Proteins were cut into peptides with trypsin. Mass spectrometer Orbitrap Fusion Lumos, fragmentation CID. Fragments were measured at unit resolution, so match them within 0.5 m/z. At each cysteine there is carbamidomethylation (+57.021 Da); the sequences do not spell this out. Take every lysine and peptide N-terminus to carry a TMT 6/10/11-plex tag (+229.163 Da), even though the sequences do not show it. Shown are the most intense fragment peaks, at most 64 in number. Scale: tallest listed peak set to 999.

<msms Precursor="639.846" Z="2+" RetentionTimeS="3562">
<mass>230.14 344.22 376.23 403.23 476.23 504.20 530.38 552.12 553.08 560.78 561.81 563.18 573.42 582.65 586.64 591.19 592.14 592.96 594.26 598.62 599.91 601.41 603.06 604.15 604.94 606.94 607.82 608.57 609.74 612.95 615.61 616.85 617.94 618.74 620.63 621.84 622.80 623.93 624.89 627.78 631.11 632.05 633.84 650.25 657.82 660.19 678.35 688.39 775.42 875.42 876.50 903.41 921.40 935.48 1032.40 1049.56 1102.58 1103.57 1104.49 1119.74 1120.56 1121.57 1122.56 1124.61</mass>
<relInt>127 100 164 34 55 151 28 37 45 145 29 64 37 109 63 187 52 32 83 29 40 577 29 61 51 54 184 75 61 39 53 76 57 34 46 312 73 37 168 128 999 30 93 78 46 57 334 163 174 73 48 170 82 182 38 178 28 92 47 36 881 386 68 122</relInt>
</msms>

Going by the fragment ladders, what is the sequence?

Neutral precursor mass: 1277.677 Da, from m/z 639.846 at charge 2+.

y ions: C-terminus first, starting mass water plus a proton (19.018):
y1 376.23: +357.21 = K(+229.16)
y3 601.41: +225.18 = possibly P + Q
y4 688.39: +86.98 = S
y5 775.42: +87.03 = S
y6 935.48: +160.06 = C(+57.02)
Gap from the last y ion to MH+: 343.20 = N with the terminal +229.16

b ions: N-terminus first, starting mass one proton (1.007):
b1 344.22: +343.21 = N with the terminal +229.16
b2 504.20: +159.98 = C(+57.02)
b3 591.19: +86.99 = S
b4 678.35: +87.16 = S
b6 903.41: +225.06 = possibly P + Q
MH+ less water exceeds the last b ion by 357.26, corresponding to K(+229.16)

What the steps support is NCSS(225.06 Da)K; they leave the rest open.

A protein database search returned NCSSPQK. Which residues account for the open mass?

225.06 = PQ (calculated 225.111)
The whole peptide comes to 1277.680 Da, against 1277.677 measured.

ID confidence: 0.99
Annotated peaks: 376.23 (y_1); 601.41 (y_3); 688.39 (y_4); 775.42 (y_5); 935.48 (y_6); 344.22 (b_1); 504.20 (b_2); 591.19 (b_3); 678.35 (b_4); 903.41 (b_6); 660.19 (b_4-H2O); 476.23 (a_2); 563.18 (a_3); 650.25 (a_4); 875.42 (a_6); 631.11 (precursor-H2O++); 592.14 (b_3 M+1)